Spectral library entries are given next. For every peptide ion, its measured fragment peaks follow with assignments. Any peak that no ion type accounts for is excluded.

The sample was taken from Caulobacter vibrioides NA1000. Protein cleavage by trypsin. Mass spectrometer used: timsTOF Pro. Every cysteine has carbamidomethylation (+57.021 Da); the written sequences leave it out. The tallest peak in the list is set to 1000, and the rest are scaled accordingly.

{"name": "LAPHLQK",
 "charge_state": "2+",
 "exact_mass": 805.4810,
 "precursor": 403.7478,
 "peaks": [[258.143, 742, "y2-NH3"], [263.159, 774, "y4²⁺"], [275.168, 532, "y2"], [388.248, 360, "y3"], [514.300, 344, "b5-H2O"], [525.318, 1000, "y4"], [532.320, 297, "b5"], [622.376, 609, "y5"], [693.398, 383, "y6"]]}
Chance of being right: 0.95

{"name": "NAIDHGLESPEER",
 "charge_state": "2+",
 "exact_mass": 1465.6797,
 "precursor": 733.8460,
 "peaks": [[527.253, 38, "y9²⁺"], [551.257, 13, "b5"], [584.768, 16, "y10²⁺"], [608.276, 26, "b6"], [617.298, 23, "y5"], [641.309, 35, "y11²⁺"], [859.408, 15, "y7"], [916.434, 40, "y8"], [1053.489, 58, "y9"], [1168.527, 18, "y10"], [1466.688, 1000, "precursor"]]}
Chance of being right: 0.99

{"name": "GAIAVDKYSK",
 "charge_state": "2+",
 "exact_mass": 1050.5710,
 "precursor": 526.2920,
 "peaks": [[313.186, 46, "b4"], [397.208, 52, "y3"], [407.194, 40, "int(DKY)"], [453.263, 48, "y8-H2O²⁺"], [462.264, 76, "y8²⁺"], [497.777, 63, "y9²⁺"], [508.285, 49, "y4-NH3"], [622.310, 40, "y5-H2O"], [640.326, 224, "y5"], [721.382, 44, "y6-H2O"], [739.394, 182, "y6"], [792.411, 102, "y7-H2O"], [810.437, 1000, "y7"], [906.488, 18, "y8-NH3"], [923.524, 39, "y8"]]}
Chance of being right: 0.99